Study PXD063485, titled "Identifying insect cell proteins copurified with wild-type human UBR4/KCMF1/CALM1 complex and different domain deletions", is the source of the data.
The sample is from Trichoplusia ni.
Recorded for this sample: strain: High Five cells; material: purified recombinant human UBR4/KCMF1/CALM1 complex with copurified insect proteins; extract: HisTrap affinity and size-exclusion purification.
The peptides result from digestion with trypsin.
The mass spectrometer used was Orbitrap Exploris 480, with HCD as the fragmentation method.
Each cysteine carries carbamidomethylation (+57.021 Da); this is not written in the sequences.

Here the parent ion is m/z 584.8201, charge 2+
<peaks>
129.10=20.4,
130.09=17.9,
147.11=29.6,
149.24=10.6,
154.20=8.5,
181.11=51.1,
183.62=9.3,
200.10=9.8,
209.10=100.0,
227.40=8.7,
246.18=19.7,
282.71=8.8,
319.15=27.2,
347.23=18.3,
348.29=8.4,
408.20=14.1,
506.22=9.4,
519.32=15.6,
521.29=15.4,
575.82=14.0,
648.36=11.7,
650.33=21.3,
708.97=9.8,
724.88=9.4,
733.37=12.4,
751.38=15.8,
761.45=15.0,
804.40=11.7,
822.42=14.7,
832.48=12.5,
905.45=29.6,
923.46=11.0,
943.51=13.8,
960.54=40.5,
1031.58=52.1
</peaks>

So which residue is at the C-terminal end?
Lysine (K).

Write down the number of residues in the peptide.
Number of residues: 11.

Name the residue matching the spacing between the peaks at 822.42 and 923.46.
They sit 101.04 apart, and that matches threonine (T) (residue mass 101.05).

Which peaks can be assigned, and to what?
| m/z | ion |
|---|---|
| 129.10 | y1-18 |
| 130.09 | y1-17 |
| 147.11 | y1 |
| 181.11 | a2 |
| 200.10 | internal-AQ |
| 209.10 | b2 |
| 246.18 | y2 |
| 319.15 | b3-18 |
| 347.23 | y3 |
| 408.20 | b4 |
| 519.32 | y5 |
| 521.29 | b5 |
| 575.82 | precursor-18(2+) |
| 648.36 | y6 |
| 650.33 | b6 |
| 733.37 | b7-18 |
| 751.38 | b7 |
| 761.45 | y7 |
| 804.40 | b8-18 |
| 822.42 | b8 |
| 832.48 | y8 |
| 905.45 | b9-18 |
| 923.46 | b9 |
| 943.51 | y9-17 |
| 960.54 | y9 |
| 1031.58 | y10 |

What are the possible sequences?
#1 HAQAIETATVK, very strong

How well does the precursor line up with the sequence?
Against the calculated m/z of 584.8197, the error is +0.7 ppm.